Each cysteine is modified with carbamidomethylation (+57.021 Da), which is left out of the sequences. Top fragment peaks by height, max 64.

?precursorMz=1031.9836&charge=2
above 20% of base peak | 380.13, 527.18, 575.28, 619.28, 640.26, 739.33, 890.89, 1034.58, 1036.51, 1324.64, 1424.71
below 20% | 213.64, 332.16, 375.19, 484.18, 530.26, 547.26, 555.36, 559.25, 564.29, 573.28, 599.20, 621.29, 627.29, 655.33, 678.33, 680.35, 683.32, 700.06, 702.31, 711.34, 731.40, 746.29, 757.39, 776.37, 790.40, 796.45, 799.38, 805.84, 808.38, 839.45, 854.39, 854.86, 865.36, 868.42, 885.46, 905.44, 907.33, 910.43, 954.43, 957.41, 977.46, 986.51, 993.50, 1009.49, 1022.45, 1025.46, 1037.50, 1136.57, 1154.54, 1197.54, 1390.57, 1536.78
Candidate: M[Oxidation]YSELVSTNITEGGPYASK
Estimated probability: 90%
Modifications: oxidation on M1; Formula: C89H139N21O33S; Monoisotopic mass: 2061.9565 Da; Error: -1.9 ppm; From protein: Protein EXPORTIN 1A (XPO1, Q9SMV6); Protein's organism: Arabidopsis thaliana
Peak annotations: y8 at 808.38; y13 at 1324.64; y15 at 1536.78; b4 at 527.18; b5 at 640.26; b6 at 739.33; b10 at 1154.54; y17-NH3++ at 868.42; b3-H2O at 380.13; int(PYA) at 332.16

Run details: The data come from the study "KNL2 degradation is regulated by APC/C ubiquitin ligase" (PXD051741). The sample analysed here came from Arabidopsis thaliana. The sample: extract: IgG bead affinity purification, in-gel tryptic digest. Proteins were proteolysed with trypsin. Mass spectrometer used: maXis.